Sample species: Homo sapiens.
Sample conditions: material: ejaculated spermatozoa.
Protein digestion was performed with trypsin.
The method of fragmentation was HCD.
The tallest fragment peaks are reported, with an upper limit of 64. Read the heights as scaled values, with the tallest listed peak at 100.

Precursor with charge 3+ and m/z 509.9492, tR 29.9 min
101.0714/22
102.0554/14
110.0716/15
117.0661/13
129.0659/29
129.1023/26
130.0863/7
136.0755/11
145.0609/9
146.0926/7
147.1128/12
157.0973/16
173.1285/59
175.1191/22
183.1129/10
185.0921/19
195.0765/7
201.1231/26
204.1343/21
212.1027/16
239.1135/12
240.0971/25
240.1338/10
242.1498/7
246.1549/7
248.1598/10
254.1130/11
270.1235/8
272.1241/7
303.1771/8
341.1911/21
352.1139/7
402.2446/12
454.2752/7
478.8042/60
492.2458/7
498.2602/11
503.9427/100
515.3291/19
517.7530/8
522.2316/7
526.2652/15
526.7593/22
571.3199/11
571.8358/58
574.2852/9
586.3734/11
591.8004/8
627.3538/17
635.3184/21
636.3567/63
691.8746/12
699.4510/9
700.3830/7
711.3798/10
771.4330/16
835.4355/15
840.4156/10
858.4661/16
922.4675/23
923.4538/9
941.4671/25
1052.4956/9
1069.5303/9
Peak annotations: 175.1191 (y1) | 303.1771 (y2) | 402.2446 (y3) | 515.3291 (y4) | 699.4510 (y6) | 478.8042 (y8(2+)) | 571.8358 (y10(2+)) | 636.3567 (y11(2+)) | 700.3830 (y12(2+)) | 627.3538 (y11-18(2+)) | 691.8746 (y12-17(2+)) | 239.1135 (b2-18) | 240.0971 (b2-17) | 101.0714 (a1) | 503.9427 (p-18(3+)) | 102.0554 (immonium E)
Peptide matches:
  QQEGETRLALVQR - probable
Intensity explained: 41% | Cleavages seen: 9 of 12 | From protein: L-lactate dehydrogenase C chain (LDHC, P07864) | Taxon: Homo sapiens | Measured neutral mass: 1526.826 Da